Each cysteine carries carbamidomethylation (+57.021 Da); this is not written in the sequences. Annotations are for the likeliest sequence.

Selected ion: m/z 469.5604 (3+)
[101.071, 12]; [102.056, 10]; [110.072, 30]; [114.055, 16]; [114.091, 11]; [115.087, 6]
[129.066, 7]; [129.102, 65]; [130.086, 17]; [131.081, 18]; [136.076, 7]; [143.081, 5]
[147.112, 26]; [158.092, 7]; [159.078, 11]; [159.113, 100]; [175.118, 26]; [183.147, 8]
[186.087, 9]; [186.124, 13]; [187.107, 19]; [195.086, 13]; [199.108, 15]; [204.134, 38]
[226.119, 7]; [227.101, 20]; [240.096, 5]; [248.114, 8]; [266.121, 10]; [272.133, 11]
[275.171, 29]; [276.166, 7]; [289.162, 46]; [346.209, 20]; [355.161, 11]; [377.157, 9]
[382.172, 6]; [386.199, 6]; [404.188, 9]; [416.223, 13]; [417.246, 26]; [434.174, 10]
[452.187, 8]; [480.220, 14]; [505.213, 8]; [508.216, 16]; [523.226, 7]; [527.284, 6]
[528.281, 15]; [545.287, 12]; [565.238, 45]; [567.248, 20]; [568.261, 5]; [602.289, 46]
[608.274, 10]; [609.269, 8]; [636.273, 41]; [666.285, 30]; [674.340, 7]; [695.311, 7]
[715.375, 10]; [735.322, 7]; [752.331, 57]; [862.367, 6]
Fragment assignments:
147.11 y1
204.13 y2
275.17 y3
346.21 y4
417.25 y5
674.34 y7
386.20 y8++
114.06 b1
508.22 b4
565.24 b5
636.27 b6
862.37 b8
129.10 y1-H2O
130.09 y1-NH3
186.12 y2-H2O
187.11 y2-NH3
528.28 y6-NH3
480.22 a4
608.27 a6
226.12 internal GAP
355.16 internal PEQ
452.19 internal EQHG
101.07 immonium Q
102.06 immonium E
110.07 immonium H
Leading candidate: [Acetyl]-AEQHGAPEQAAAGK, probability 0.99
Mods: acetylation on the N-terminus
Precursor mass error: +0.5 ppm
Intensity explained: 45%
Protein: Beta-crystallin B3 (Crybb3, Q9JJU9)
Position in protein: 2-15

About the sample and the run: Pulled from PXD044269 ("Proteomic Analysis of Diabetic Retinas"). The material is from Mus musculus. The study asks how diabetes changes the retinal proteome and O-glycoproteome in mice. Retinas from streptozotocin-induced diabetic and vehicle-treated control mice were taken 12 weeks after injection and analysed by global GeLC-MS/MS proteomics, with a separate O-glycan enriched workflow. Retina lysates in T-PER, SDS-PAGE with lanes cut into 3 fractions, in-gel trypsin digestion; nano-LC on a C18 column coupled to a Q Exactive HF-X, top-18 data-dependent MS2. The protein sample was treated with trypsin for digestion. The method of fragmentation was HCD.